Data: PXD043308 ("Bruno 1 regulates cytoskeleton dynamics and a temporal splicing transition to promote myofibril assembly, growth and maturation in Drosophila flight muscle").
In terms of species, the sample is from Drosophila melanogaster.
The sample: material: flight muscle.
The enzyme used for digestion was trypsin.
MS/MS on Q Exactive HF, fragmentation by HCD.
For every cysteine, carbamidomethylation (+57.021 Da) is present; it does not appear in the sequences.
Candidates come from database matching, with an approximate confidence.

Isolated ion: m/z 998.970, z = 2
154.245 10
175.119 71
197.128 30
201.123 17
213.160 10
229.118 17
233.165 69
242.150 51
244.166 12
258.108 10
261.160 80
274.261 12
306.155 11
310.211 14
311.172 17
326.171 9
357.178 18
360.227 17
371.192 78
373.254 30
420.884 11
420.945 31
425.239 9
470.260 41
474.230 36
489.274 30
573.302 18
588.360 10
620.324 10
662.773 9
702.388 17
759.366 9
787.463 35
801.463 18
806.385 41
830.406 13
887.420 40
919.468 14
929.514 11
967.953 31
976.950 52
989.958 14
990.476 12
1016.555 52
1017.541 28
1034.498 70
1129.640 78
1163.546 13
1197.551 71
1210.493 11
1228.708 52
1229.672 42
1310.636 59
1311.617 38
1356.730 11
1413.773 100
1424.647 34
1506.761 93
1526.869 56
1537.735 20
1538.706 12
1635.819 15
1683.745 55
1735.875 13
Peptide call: GMGTILNFEDIGENTVMR (good)
PTMs: none | Chemical formula: C84H137N23O29S2 | Monoisotopic mass: 1995.9394 Da | Matched intensity: 16% | Bonds covered: 9 of 17 | Precursor neutral mass: 1995.925 Da | Order not fixed by the main ion series: G1-I5, N7-F8, G12-E13, N14-V16
Peak labels: y1+ 175.119 | y2+ 306.155 | y5+ 620.324 | y7+ 806.385 | y8+ 919.468 | y9+ 1034.498 | y10+ 1163.546 | y12+ 1424.647 | y13+ 1537.735 | b6+ 573.302 | precursor-H2O++ 989.958 | precursor-NH3++ 990.476